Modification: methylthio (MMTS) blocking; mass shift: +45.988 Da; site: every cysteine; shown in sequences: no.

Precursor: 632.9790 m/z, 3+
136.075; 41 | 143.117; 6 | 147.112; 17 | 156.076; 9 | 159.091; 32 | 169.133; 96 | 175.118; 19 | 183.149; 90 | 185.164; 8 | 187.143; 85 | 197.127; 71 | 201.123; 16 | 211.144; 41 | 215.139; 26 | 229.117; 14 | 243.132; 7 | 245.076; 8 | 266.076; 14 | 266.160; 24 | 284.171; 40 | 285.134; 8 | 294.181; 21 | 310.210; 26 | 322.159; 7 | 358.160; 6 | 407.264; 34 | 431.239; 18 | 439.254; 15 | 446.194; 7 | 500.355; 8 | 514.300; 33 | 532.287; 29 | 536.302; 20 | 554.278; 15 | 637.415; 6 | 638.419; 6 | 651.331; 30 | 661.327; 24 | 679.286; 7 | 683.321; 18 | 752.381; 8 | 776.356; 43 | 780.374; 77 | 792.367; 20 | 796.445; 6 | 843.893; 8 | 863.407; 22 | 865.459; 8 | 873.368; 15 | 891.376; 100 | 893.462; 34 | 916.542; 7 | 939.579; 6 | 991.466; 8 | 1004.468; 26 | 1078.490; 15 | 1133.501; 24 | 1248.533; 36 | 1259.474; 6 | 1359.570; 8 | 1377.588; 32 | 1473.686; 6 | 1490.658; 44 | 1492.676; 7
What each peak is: 147.112 y1 | 284.171 y2 | 431.239 y3 | 532.287 y4 | 661.327 y5 | 776.356 y6 | 891.376 y7 | 446.194 y7^2 | 1004.468 y8 | 1133.501 y9 | 1248.533 y10 | 1377.588 y11 | 1490.658 y12 | 843.893 y14^2 | 211.144 b2 | 407.264 b4 | 893.462 b8 | 266.160 y2-H2O | 322.159 y5-H2O^2 | 873.368 y7-H2O | 1359.570 y11-H2O | 183.149 a2 | 865.459 a8 | 169.133 int PV-CO | 197.127 int PV | 201.123 int ID-CO | 215.139 int LE-CO | 229.117 int ID | 243.132 int LE | 245.076 int ED | 285.134 int FH | 294.181 int PPV | 310.210 int PVL | 358.160 int LED | 439.254 int PVLE | 536.302 int PPVLE | 554.278 int PVLED | 651.331 int PPVLED | 683.321 int PVLEDE
What it could be:
1. LPPVLEDEIDDETFHK: 99%
PTMs: none
Share of listed intensity explained: 71%
Backbone bonds with an ion: 13 of 15
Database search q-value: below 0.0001
From protein: CAAX prenyl protease 1 (STE24, P47154)
Location: 46-61
Protein's organism: Saccharomyces cerevisiae

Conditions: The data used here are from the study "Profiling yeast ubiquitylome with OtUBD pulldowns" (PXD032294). Species sampled: Saccharomyces cerevisiae. Conditions of this sample: material: whole cell lysate, affinity pulldown eluate; medium: YPD; time: mid-exponential phase. The protease used was trypsin. Instrument = Q Exactive.